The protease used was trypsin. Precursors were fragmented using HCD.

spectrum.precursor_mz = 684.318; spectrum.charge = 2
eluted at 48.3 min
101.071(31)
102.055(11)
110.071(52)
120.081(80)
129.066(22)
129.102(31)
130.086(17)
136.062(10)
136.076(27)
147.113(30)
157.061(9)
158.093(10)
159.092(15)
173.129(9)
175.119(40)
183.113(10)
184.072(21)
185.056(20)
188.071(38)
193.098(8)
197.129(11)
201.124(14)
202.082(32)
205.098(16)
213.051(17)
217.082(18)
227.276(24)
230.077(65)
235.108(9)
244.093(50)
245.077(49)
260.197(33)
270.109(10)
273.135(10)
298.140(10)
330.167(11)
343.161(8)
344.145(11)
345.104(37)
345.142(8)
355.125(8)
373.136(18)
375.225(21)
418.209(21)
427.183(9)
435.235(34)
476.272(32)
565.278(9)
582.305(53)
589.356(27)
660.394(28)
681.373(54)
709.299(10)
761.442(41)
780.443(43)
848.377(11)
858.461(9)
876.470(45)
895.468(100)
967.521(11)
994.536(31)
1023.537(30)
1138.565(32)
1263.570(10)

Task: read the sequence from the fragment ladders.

For precursor m/z 684.318 and charge 2+: neutral mass 1366.621 Da.

Reading from the C-terminal end, the y series starts at water plus a proton (19.018):
y1 147.113: +128.095 = K
y2 260.197: +113.084 = L/I
y3 375.225: +115.028 = D
y4 476.272: +101.047 = T
y5 589.356: +113.084 = L/I
y6 660.394: +71.038 = A
y7 761.442: +101.048 = T
y8 876.470: +115.028 = D
y9 1023.537: +147.067 = F
y10 1138.565: +115.028 = D
Spacing between the final y ion and MH+: 229.06 = tentatively D + N, order unknown

From the N-terminus, the b series, with one proton (1.007) as its origin:
b2 230.077: +229.070 = tentatively D + N, order unknown
b3 345.104: +115.027 = D

Together the steps give <gap 229.070>DFDTALTDLK, with each open stretch written as its mass. L is written for L/I.

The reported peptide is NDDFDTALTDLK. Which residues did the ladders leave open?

229.070 = ND (calculated 229.070)
Total: 1366.625 Da calculated, 1366.621 Da from the precursor.

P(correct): 0.90
Fragment ions:
imm. F 120.08
b2 230.08
y8 876.47
y7 761.44
b3 345.10
y2 260.20
y4 476.27
a2 202.08
y10 1138.57
y1-H2O 129.10
y1 147.11
y9 1023.54
y6 660.39
y5 589.36
y3 375.23
b2-NH3 213.05
y1-NH3 130.09
int(LTD) 330.17
y8-H2O 858.46